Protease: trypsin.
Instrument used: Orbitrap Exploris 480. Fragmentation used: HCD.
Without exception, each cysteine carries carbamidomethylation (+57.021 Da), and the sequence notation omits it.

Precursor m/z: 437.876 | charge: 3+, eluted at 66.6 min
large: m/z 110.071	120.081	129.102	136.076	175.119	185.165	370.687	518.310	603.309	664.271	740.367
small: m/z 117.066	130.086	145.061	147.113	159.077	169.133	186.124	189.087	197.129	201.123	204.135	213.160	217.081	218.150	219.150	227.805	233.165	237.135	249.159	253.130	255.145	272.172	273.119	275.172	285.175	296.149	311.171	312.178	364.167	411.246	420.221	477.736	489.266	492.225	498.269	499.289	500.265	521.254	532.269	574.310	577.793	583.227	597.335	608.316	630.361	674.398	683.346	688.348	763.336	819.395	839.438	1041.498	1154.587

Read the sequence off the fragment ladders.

A neutral mass of 1310.606 Da follows from the precursor at m/z 437.876 with charge 3+.

y series | from C-terminus | start H2O + H+ (19.018):
y1 175.119: +156.101 = R
y2 312.178: +137.059 = H
y3 411.246: +99.068 = V
y4 574.310: +163.064 = Y
y5 688.348: +114.038 = N
y6 819.395: +131.047 = M
Gap from the last y ion to MH+: 492.22 = a gap of unknown composition

These singly charged ions give only part of the sequence: [492.22 Da]MNYVHR.

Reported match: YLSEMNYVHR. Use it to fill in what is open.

- YLSE: calculated 492.222, observed 492.22
Peptide mass: 1310.608 Da (calculated).

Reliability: confident
Peak assignments: y1 at 175.119, y2 at 312.178, y3 at 411.246, y4 at 574.310, y5 at 688.348, y6 at 819.395, a2 at 249.159, immonium H at 110.071, immonium Y at 136.076